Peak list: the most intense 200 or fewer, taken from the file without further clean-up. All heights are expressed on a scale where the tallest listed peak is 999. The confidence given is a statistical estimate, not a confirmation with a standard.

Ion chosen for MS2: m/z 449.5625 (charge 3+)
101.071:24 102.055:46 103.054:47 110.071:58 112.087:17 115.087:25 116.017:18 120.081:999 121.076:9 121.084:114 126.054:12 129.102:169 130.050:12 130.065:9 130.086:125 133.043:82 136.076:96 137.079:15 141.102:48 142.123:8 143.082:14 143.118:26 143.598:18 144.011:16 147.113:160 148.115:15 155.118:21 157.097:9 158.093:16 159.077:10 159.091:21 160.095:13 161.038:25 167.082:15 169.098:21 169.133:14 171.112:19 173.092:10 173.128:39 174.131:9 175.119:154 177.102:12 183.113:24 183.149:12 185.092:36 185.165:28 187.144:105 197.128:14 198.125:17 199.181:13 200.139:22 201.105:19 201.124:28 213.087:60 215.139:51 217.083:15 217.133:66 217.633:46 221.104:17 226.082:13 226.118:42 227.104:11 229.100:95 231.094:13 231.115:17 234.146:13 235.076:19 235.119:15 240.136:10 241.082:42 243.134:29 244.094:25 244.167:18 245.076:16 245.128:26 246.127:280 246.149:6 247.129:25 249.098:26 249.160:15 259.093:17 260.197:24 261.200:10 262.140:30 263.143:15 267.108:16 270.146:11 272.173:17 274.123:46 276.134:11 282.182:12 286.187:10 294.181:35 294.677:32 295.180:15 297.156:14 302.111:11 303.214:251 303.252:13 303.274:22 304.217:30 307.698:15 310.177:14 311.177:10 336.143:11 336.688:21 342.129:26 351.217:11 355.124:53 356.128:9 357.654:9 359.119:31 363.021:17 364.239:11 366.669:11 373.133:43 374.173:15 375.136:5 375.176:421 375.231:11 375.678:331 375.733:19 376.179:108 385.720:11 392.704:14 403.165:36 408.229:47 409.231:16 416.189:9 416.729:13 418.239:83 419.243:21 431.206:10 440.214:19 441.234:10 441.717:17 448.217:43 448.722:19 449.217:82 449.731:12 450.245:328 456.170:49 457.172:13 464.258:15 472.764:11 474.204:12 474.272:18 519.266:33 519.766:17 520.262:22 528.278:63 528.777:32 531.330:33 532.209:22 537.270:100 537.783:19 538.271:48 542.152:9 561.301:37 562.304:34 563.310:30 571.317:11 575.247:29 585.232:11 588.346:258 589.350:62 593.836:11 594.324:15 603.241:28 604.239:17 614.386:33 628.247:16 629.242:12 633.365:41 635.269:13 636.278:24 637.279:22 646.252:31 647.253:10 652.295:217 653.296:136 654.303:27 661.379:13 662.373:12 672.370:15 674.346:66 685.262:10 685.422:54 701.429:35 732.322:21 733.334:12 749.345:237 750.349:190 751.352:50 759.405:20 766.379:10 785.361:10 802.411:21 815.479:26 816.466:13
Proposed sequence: C(+57.02)LEENLGIDKR (secure, 99%)
Mods: carbamidomethylation on C1
Precursor error: -0.2 ppm
Explained intensity: 26%
Cleavages seen: 10 of 10
Source protein: Excitatory amino acid transporter 2 (SLC1A2, P43004)
Protein positions: 374-384
Precursor neutral mass: 1345.666 Da
Peaks accounted for: imm(E) at 102.055 | imm(R-NH3) at 112.087 | a1 at 133.043 | y2-NH3++ at 143.598 | y1-NH3 at 158.093 | y1 at 175.119 | a2 at 246.127 | a2 iso1 at 247.129 | b2 at 274.123 | y2-NH3 at 286.187 | y5++ at 294.677 | y5++ iso1 at 295.180 | y2 at 303.214 | y2 iso1 at 304.217 | y6++ at 351.217 | int EEN-H2O at 355.124 | int EEN-H2O iso1 at 356.128 | int EEN at 373.133 | a3 at 375.176 | b3 at 403.165 | y3 at 418.239 | y3 iso1 at 419.243 | y8++ at 472.764 | y9-H2O++ at 528.278 | y9-H2O++ iso1 at 528.777 | y4 at 531.330 | b4 at 532.209 | y5-NH3 at 571.317 | y5 at 588.346 | y5 iso1 at 589.350 | y10++ at 593.836 | b5-H2O at 628.247 | b5 at 646.252 | b5 iso1 at 647.253 | y6 at 701.429 | y7 at 815.479

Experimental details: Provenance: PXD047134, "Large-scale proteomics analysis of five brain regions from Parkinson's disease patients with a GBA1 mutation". Biological source: Homo sapiens. Experimental condition: material: brain tissue; clinical group: idiopathic Parkinson's disease. Protease: trypsin. MS2 spectra: HCD, acquired on Q Exactive HF.